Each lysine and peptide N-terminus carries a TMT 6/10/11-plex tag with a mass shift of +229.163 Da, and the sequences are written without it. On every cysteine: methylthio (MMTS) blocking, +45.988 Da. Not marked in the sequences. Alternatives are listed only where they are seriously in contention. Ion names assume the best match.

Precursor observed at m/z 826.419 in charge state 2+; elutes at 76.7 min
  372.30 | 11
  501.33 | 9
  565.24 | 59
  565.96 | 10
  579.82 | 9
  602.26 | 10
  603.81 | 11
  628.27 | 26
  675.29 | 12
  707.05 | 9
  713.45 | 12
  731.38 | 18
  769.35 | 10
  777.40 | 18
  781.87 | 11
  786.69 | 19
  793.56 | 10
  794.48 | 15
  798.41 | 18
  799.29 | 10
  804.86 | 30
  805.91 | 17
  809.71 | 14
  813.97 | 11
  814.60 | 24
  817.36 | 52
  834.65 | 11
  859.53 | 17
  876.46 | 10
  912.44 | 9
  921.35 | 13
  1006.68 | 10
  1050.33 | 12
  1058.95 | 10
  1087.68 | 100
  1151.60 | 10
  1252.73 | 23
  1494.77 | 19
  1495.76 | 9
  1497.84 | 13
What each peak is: 565.24 y5, 793.56 y7 +LD, 921.35 y8 +Q, 1050.33 y9 +E, 1151.60 y10 +T, 1252.73 y11 +T, 501.33 b3 +GIT, 602.26 b4 +T, 731.38 b5 +E, 859.53 b6 +Q, 1087.68 b8 +LD, 713.45 b5-H2O, 372.30 a2, 817.36 parent-H2O²⁺
Candidate sequences:
  GITTEQLDALGCR | very strong, 99%
PTMs: only the fixed ones
Formula: C65[13C]4H119N18[15N]O23S2
Calculated monoisotopic mass: 1650.8272 Da
Intensity explained: 49%
Backbone bonds with an ion: 6 of 12
Source protein: Queuine tRNA-ribosyltransferase catalytic subunit 1 (QTRT1, Q9BXR0)
Residues: 56-68
Species: Homo sapiens
Order taken from the database: G1-I2, L7-D8, A9-R13

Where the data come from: The material is from Homo sapiens. Cleavage enzyme: trypsin. Instrument used: Orbitrap Fusion Lumos. Fragmentation used: CID. MS2 resolution: low (0.5 m/z tolerance).